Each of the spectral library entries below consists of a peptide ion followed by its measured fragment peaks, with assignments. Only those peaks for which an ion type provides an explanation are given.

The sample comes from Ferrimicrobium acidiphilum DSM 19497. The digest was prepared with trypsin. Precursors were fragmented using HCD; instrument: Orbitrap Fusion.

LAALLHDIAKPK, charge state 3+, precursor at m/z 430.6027
• 129.1021 17 y1-H2O
• 147.1127 5 y1
• 157.1336 55 a2
• 185.1286 39 b2
• 200.1403 5 int. AK
• 226.1555 18 y2-H2O
• 244.1663 54 y2
• 251.1496 6 int. LH
• 253.0917 4 int. HD
• 256.1661 24 b3
• 354.2499 5 y3-H2O
• 364.2361 5 int. LLH
• 366.1788 6 int. LHD
• 372.2623 4 y3
• 395.7338 12 y7-H2O++
• 404.7387 45 y7++
• 435.2722 7 int. ALLH
• 437.2186 8 int. HDIA
• 443.3008 8 y4
• 461.2817 33 y8++
• 517.8228 21 y9++
• 544.3376 11 y10-H2O++
• 553.3425 84 y10++
• 556.3868 13 y5
• 579.8552 13 y11-H2O++
• 588.8616 100 y11++
• 671.4113 36 y6
• 734.4193 17 b7
• 808.4720 38 y7
• 921.5517 13 y8
ID confidence: 0.99

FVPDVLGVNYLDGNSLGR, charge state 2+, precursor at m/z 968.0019
• 213.0866 27 int. PD
• 219.1490 14 a2
• 232.1402 4 y2
• 247.1442 4 b2
• 312.1555 44 int. VPD
• 345.2240 3 y3
• 425.2404 11 int. PDVL
• 432.2563 3 y4
• 459.2251 4 b4
• 482.2623 9 int. PDVLG
• 558.2914 4 b5
• 581.3306 11 int. PDVLGV
• 603.3221 34 y6
• 718.3495 20 y7
• 728.3979 3 b7
• 831.4338 24 y8
• 835.9292 3 y16-H2O++
• 836.4279 7 y16-NH3++
• 844.9352 32 y16++
• 994.4960 25 y9
• 1086.5610 3 b10-H2O
• 1091.5129 6 y10-NH3
• 1108.5397 69 y10
• 1207.6074 20 y11
• 1247.6044 5 y12-NH3
• 1264.6281 100 y12
• 1377.7122 46 y13
• 1476.7841 10 y14
• 1591.8019 6 y15
• 1688.8599 26 y16
ID confidence: 0.99